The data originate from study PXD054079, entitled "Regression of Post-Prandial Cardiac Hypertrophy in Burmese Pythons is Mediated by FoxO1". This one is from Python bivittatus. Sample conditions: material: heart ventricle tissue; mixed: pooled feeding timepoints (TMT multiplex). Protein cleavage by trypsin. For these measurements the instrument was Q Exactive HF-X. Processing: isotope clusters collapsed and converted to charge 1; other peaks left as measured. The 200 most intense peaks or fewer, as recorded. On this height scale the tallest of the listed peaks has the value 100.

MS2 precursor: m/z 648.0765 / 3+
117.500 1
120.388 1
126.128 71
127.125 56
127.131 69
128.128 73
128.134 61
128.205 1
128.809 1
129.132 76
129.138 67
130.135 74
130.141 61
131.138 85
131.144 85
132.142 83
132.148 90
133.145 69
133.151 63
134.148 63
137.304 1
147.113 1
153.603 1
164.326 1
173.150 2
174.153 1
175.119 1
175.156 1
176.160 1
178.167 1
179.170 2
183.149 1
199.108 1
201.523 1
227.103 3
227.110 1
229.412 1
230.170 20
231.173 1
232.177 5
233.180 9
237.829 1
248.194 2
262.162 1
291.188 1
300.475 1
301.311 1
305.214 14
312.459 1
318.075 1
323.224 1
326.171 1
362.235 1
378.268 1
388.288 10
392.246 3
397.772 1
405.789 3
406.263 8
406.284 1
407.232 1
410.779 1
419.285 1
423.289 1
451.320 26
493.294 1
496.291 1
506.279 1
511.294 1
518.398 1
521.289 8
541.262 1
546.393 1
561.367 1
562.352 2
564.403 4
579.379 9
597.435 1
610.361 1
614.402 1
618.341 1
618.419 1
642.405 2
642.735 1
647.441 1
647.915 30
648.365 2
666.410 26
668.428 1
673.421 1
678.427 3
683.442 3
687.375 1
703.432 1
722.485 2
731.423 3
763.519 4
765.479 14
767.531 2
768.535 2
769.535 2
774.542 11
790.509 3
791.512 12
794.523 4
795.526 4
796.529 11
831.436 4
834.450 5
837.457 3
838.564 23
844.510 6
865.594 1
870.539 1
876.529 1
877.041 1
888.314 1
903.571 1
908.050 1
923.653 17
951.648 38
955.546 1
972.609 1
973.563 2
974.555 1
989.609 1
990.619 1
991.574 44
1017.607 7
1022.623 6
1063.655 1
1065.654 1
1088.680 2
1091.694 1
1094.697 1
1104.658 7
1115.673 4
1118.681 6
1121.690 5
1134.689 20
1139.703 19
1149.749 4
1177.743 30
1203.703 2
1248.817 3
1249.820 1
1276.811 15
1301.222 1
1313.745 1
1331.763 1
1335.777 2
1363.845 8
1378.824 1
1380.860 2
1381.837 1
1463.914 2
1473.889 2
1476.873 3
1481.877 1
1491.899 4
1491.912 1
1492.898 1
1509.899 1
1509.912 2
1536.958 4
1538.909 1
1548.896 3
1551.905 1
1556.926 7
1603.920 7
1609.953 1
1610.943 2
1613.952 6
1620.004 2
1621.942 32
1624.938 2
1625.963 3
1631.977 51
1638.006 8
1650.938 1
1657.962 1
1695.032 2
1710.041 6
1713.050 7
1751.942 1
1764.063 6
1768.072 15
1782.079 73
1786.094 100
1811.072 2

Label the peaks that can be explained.
y1+ +K[+304.2071]: 451.320
y2+ +Q: 579.379
y3+ +S: 666.410
y4+ +V: 765.479
y6+ +PE: 991.574
y6++: 496.291
y7+ +L: 1104.658
y8+ +K[+304.2071]: 1536.958
b1+ +[+304.2071]-T: 406.263
b2+ +K[+304.2071]: 838.564
b3+ +L: 951.648
b5+ +PE: 1177.743
b6+ +V: 1276.811
b7+ +S: 1363.845
b8+ +Q: 1491.899
y2-H2O+: 561.367
y2-NH3+: 562.352
y6-H2O+: 973.563
y6-NH3+: 974.555
b2-H2O++: 410.779
b7-H2O++: 673.421
b8-H2O+: 1473.889
a1+: 378.268
a3+: 923.653
a5+: 1149.749
a6+: 1248.817
a8+: 1463.914
precursor-NH3+++: 642.405
int. PEV: 326.171
int. PEVSQ: 541.262
cleaved tag: 305.214
reporter ion: 126.128
reporter ion: 127.125
reporter ion: 127.131
reporter ion: 128.128
reporter ion: 128.134
reporter ion: 129.132
reporter ion: 129.138
reporter ion: 130.135
reporter ion: 130.141
reporter ion: 131.138
reporter ion: 131.144
reporter ion: 132.142
reporter ion: 132.148
reporter ion: 133.145
reporter ion: 133.151
reporter ion: 134.148
precursor-NH3+++ 13C: 642.735
a6+ 13C: 1249.820
b8+ 13C: 1492.898

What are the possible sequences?
[+304.2071]-TK[+304.2071]LPEVSQK[+304.2071] [99%]

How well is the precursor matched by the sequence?
The expected m/z is 648.0766, making the error -0.2 ppm.

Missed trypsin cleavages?
Missed sites: 1, after K2.

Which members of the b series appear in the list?
b1, b2, b3, b5, b6, b7 and b8.